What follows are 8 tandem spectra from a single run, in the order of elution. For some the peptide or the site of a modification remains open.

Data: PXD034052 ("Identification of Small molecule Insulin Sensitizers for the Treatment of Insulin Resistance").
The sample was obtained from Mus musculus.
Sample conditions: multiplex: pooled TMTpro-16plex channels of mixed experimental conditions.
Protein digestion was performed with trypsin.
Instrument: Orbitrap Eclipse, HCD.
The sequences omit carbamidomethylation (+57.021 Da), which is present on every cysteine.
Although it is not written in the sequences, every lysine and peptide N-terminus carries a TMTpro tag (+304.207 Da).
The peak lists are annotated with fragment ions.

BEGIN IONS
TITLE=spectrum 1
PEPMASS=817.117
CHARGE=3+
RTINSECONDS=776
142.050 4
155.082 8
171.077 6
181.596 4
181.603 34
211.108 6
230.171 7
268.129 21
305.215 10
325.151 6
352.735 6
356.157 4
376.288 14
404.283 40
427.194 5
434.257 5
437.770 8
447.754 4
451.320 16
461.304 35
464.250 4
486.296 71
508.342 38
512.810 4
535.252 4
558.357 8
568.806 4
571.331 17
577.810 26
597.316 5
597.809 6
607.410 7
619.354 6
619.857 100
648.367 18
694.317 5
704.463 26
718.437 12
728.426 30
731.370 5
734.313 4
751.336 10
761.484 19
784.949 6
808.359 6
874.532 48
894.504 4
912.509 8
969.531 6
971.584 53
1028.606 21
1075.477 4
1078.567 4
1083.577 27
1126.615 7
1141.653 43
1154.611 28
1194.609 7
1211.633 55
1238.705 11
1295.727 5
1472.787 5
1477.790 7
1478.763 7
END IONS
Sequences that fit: none found

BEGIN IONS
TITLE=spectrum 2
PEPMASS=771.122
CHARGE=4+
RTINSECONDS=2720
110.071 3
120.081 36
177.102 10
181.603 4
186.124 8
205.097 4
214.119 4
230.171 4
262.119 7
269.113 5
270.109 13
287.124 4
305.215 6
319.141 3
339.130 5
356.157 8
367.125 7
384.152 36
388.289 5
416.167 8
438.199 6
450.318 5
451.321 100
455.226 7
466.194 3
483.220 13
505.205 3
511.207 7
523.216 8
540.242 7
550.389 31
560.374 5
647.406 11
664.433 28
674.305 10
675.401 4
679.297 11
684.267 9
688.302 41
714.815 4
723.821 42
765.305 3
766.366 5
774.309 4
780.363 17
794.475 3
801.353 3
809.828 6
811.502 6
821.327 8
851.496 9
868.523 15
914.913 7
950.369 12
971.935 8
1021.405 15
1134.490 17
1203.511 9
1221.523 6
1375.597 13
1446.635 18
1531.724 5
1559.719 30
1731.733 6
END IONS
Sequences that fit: no reliable match

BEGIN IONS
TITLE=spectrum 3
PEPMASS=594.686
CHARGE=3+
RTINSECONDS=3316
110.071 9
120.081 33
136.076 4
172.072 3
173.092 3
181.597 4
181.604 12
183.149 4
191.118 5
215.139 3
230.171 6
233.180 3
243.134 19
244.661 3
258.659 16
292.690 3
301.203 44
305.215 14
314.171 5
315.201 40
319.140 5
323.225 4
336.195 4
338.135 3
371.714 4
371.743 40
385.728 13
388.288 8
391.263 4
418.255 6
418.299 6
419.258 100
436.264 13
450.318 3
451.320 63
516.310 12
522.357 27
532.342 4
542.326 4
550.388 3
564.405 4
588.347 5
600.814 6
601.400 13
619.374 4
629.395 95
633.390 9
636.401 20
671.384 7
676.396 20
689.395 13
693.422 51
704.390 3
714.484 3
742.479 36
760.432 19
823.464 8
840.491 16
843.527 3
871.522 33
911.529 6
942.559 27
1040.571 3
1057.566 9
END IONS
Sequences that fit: no peptide assigned

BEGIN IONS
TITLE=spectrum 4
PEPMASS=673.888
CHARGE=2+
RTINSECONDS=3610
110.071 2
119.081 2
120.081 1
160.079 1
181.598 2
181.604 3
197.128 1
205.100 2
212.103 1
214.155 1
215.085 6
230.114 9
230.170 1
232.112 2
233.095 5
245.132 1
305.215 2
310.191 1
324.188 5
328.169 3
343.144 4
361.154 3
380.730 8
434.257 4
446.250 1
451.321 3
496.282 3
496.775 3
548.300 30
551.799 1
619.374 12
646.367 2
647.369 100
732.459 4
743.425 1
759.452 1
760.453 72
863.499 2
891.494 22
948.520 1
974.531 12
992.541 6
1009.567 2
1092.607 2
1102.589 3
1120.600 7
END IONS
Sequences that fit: no peptide assigned

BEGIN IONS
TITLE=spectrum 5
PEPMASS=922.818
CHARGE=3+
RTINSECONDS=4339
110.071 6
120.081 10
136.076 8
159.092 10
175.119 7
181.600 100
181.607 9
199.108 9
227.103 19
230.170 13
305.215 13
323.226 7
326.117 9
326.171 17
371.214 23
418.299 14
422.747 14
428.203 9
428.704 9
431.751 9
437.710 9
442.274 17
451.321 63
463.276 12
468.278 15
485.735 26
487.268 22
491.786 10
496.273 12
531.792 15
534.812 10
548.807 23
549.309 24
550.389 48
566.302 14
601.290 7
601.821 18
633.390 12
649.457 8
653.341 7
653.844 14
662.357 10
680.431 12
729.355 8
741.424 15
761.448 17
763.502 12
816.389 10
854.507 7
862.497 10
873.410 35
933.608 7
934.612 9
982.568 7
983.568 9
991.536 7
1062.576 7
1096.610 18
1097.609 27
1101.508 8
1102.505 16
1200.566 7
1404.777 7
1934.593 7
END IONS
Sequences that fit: no reliable match

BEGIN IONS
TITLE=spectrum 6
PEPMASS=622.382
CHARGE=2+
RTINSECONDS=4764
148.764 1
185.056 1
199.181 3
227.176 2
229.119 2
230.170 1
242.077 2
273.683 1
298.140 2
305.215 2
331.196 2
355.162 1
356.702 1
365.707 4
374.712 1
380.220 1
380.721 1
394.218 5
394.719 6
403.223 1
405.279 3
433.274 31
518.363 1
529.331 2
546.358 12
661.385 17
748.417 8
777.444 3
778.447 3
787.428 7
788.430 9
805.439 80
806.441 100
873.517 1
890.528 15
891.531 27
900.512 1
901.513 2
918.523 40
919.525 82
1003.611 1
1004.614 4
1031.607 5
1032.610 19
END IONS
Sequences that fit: unknown

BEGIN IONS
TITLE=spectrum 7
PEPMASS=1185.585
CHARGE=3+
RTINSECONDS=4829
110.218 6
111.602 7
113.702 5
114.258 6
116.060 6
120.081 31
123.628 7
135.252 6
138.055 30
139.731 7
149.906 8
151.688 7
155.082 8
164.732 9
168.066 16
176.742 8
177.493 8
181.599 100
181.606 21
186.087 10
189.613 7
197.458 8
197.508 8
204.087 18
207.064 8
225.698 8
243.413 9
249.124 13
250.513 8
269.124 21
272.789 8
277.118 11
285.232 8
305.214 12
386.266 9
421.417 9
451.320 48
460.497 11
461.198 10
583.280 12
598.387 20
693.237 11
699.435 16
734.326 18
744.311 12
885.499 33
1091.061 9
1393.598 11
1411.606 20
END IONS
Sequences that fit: no reliable match

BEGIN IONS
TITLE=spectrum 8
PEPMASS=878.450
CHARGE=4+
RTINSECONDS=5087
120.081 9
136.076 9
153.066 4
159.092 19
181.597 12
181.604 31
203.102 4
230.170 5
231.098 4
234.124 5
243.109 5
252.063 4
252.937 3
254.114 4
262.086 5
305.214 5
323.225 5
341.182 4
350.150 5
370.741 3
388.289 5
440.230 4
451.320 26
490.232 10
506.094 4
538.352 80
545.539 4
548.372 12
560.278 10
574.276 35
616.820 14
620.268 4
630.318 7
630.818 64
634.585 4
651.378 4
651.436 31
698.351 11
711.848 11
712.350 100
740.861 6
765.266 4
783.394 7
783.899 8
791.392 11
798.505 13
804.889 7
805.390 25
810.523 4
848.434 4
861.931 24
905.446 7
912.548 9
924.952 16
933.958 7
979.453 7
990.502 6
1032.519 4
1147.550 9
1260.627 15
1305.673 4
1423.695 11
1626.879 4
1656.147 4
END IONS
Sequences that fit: no reliable match